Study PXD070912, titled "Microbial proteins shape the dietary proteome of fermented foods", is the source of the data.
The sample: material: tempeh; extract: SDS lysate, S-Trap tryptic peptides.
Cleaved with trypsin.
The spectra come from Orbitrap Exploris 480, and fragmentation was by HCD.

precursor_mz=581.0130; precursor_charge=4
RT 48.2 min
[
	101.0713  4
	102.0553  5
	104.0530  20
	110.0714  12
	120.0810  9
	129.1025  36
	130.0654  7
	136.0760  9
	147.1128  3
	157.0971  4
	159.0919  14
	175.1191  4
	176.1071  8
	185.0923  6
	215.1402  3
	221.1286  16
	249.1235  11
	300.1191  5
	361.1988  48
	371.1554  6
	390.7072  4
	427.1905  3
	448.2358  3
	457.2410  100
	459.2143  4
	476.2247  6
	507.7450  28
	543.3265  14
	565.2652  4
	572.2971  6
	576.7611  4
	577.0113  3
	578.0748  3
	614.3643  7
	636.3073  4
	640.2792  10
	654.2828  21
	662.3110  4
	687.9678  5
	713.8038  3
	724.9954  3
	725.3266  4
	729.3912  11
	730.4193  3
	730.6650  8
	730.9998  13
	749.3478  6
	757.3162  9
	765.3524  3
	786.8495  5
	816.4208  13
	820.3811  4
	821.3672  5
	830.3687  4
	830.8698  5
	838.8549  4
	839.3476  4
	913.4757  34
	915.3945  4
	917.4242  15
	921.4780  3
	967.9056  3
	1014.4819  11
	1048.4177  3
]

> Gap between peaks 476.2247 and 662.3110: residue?
The peaks are 186.0863 apart, matching tryptophan (W) with residue mass 186.0793.

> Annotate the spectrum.
- y1, 175.1191
- y2, 361.1988
- y3, 476.2247
- y4, 662.3110
- y5, 749.3478
- y6, 820.3811
- y7, 917.4242
- y7^2+, 459.2143
- y8, 1014.4819
- y8^2+, 507.7450
- y11^2+, 713.8038
- y12^2+, 757.3162
- y13^2+, 838.8549
- y16^3+, 687.9678
- y17^3+, 730.6650
- b10^2+, 654.2828
- b13^2+, 786.8495
- b14^2+, 830.3687
- b14-18^2+, 821.3672
- precursor-17^4+, 576.7611
- Imm-Q, 101.0713
- Imm-E, 102.0553
- Imm-M, 104.0530
- Imm-H, 110.0714
- Imm-Y, 136.0760
- Imm-W, 159.0919
- precursor-17^4+ isotope, 577.0113
- y17^3+ isotope, 730.9998
- b14^2+ isotope, 830.8698

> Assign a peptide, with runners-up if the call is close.
1. MKKEQYSC(cam)DHPPASWDWR: very high

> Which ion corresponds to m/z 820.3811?
That peak, m/z 820.3811, is y6: the last 6 residues (ASWDWR), charge 1+.

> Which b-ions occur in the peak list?
b10, b13 and b14.

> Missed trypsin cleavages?
Count: 2. Location: after K2 and K3.

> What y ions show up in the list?
y1, y2, y3, y4, y5, y6, y7, y8, y11, y12, y13, y16 and y17.